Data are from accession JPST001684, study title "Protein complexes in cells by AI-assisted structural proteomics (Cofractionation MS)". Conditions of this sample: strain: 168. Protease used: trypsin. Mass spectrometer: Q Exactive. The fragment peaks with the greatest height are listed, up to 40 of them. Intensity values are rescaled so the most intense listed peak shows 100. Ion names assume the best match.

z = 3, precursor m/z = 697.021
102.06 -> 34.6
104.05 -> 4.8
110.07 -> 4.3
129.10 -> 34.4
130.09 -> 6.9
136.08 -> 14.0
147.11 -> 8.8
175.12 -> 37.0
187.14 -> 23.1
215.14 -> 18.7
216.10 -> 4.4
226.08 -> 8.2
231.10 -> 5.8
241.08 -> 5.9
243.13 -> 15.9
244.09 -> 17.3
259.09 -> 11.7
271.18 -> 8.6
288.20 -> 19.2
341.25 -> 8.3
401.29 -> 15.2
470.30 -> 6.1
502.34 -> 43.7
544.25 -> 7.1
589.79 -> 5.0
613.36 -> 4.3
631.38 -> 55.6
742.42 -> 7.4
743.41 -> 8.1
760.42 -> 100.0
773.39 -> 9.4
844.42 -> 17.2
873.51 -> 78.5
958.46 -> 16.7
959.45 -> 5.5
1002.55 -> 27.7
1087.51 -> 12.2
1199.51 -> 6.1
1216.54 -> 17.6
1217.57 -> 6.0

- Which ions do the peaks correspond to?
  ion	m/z
imm(E)	102.06
imm(M)	104.05
y_1	175.12
int TI-CO	187.14
int TI	215.14
int NE-CO	216.10
int NE-H2O	226.08
int ET	231.10
int EE-H2O	241.08
int LE	243.13
int NE	244.09
int EE	259.09
y_2-NH3	271.18
y_2	288.20
b_3	341.25
y_3	401.29
b_4	470.30
y_4	502.34
b_10^2	544.25
y_5-H2O	613.36
y_5	631.38
y_6-H2O	742.42
y_6	760.42
b_7	773.39
b_8	844.42
y_7	873.51
b_9	958.46
y_8	1002.55
b_10	1087.51
b_11	1216.54

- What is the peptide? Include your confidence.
  1) KVLEMDGANEELEETILR - 99%

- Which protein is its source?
  TPR repeat-containing protein YpiA (ypiA, P54389), residues 399 to 416.

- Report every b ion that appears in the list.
  b3, b4, b7, b8, b9, b10 and b11.